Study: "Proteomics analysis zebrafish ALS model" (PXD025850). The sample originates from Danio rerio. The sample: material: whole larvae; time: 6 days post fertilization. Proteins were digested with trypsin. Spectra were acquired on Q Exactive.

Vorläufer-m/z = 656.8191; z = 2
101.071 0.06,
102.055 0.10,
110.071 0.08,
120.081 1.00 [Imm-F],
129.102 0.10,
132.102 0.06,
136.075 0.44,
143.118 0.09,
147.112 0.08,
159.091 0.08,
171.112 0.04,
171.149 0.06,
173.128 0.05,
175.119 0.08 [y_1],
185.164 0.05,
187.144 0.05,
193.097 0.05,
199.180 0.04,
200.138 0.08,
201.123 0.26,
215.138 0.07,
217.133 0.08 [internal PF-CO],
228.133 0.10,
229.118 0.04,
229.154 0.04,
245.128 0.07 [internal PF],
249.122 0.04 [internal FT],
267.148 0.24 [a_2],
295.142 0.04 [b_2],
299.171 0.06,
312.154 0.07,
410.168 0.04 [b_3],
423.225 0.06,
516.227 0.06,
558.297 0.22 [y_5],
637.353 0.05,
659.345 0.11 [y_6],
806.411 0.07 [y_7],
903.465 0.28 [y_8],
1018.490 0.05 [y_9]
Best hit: FFDPFTPTNAR 0.99
Theoretical neutral mass: 1311.6248 Da; Error: -0.9 ppm; Explained intensity: 50%; Bond coverage: 6 of 10; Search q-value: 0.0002; Protein: Claudin (cldn1, Q90XQ8); Location: 148-158; Order not shown by the fragments: P7-A10